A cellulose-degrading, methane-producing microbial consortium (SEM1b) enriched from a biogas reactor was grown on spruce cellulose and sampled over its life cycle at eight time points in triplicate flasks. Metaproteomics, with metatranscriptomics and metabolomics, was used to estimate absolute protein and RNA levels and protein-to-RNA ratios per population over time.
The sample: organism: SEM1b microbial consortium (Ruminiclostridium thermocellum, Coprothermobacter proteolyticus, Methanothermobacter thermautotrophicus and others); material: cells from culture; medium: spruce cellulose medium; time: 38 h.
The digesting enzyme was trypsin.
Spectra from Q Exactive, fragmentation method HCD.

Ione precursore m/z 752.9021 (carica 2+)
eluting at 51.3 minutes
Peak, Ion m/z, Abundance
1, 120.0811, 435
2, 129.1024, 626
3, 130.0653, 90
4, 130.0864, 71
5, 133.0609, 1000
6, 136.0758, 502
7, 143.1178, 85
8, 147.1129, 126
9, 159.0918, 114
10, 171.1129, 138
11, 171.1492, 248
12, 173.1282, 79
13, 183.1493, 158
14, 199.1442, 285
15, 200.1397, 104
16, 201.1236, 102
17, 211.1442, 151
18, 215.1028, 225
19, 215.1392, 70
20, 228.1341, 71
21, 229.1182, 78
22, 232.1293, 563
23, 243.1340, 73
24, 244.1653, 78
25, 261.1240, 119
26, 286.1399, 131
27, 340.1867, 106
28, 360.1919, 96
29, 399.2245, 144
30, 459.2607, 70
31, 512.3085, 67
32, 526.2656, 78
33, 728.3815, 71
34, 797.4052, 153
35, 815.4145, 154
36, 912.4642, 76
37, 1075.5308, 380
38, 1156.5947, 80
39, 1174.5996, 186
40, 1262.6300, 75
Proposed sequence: IGVELTDSPYVVVN [near certain]
PTMs: none | Calculated monoisotopic mass: 1503.7821 Da | Bonds covered: 10 of 13 | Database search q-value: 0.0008 | From protein: Phosphoenolpyruvate carboxykinase [GTP] (pckG, A3DJE3) | Protein positions: 135-148 | Protein's organism: Acetivibrio thermocellus | Peptide ends: one end was not made by the enzyme
Ion assignments:
133.06  y1
232.13  y2
136.08  Y immonium
1075.53  b10
199.14  internal VV
171.15  internal VV-CO
215.10  y2-NH3
1174.60  b11
815.41  b8
797.41  b8-H2O
399.22  b4
171.11  b2
286.14  internal GVE
261.12  internal PY
201.12  internal VE-CO
360.19  internal PYV
143.12  a2
1156.59  b11-H2O
229.12  internal VE
912.46  b9
243.13  internal EL
728.38  b7
459.26  internal PYVV
215.14  internal LT
512.31  b5